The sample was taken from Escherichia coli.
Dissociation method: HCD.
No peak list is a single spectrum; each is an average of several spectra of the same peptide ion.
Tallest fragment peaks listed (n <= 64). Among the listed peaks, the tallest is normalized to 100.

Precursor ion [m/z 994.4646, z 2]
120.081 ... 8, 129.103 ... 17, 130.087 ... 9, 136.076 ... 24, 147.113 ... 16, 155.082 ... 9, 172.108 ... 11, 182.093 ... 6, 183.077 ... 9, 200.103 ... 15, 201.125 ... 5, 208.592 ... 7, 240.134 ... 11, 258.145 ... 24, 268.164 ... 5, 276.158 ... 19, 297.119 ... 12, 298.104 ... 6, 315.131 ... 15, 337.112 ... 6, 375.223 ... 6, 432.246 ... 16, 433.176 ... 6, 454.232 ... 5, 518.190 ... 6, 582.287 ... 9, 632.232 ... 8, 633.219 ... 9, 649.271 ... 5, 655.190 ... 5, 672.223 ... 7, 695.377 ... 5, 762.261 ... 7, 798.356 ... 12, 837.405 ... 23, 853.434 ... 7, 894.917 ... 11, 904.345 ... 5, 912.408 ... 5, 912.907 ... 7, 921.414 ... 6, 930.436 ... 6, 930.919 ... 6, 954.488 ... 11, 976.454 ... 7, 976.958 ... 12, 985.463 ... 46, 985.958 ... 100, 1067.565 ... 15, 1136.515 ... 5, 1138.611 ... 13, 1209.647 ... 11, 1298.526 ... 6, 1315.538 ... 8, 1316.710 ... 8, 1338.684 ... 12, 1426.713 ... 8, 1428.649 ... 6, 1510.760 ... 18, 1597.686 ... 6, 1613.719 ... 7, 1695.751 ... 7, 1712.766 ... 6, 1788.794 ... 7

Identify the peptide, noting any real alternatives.
QADYGDEAALTSALQGVEK + a sodium ion in place of a proton (+21.982 Da) (site open)
Conf.: 99%

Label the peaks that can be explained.
- 129.103: y1-H2O
- 130.087: y1-NH3
- 136.076: imm. Y
- 147.113: y1
- 172.108: a2
- 182.093: b2-H2O
- 183.077: b2-NH3
- 200.103: b2
- 258.145: y2-H2O
- 276.158: y2
- 297.119: b3-H2O
- 298.104: b3-NH3
- 315.131: b3
- 375.223: y3
- 432.246: y4
- 518.190: b5-NH3
- 655.190: b6-NH3
- 672.223: b6
- 837.405: y16++
- 894.917: y17++
- 930.436: y18++
- 985.463: parent-H2O++
- 985.958: parent-NH3++
- 1298.526: b13-NH3
- 1315.538: b13
- 1316.710: y13
- 1613.719: b16
- 1695.751: b17-NH3
- 1712.766: b17

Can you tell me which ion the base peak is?
The signal at m/z 985.958 corresponds to parent-NH3++, namely the whole peptide after loss of ammonia.

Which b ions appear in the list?
b2, b3, b6, b13, b16 and b17.